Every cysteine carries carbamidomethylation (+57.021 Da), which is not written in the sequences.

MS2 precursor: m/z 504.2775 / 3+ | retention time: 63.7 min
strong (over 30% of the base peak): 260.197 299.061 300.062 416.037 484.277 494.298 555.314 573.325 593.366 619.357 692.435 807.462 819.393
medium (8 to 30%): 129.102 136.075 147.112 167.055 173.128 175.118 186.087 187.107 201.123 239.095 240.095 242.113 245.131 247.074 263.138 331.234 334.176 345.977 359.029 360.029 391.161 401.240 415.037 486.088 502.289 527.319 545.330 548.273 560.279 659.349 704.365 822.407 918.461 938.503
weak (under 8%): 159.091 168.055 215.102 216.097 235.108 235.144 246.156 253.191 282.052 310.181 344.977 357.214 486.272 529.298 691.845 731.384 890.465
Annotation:
m/z 147.11: y1 +K
m/z 260.20: y2 +L
m/z 331.23: y3 +A
m/z 494.30: y4 +Y
m/z 593.37: y5 +V
m/z 692.44: y6 +V
m/z 807.46: y7 +D
m/z 938.50: y8 +M
m/z 401.24: b3 +K[+72.0211]TV
m/z 201.12: b3++
m/z 502.29: b4 +T
m/z 573.33: b5 +A
m/z 704.37: b6 +M
m/z 819.39: b7 +D
m/z 918.46: b8 +V
m/z 129.10: y1-H2O
m/z 484.28: b4-H2O
m/z 555.31: b5-H2O
m/z 173.13: a1
m/z 545.33: a5
m/z 890.47: a8
m/z 187.11: internal DV-CO
m/z 215.10: internal DV
m/z 235.11: internal YA
m/z 235.14: internal VY-CO
m/z 247.07: internal MD
m/z 263.14: internal VY
m/z 334.18: internal VYA
m/z 136.08: imm. Y
Leading candidate: K[+72.0211]TVTAMDVVYALK
Probability correct: 30%
Other candidates: none of these (70%)
Observed mass: 1509.811 Da

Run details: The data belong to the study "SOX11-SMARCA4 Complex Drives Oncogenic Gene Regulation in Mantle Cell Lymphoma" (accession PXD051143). The sample under study is from Homo sapiens. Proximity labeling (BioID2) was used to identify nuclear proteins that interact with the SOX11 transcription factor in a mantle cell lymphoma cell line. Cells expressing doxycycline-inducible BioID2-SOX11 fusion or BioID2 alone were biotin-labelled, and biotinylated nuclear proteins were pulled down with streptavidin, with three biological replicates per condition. Sample conditions: strain: JVM2; material: nuclear protein extract; genotype: BioID2-SOX11 fusion; treatment: doxycycline 0.1 ug/mL and biotin 50 uM; time: 24 h; extract: streptavidin pull-down of biotinylated proteins. The digest was prepared with trypsin. Precursors were fragmented using HCD; instrument: Orbitrap Fusion Lumos.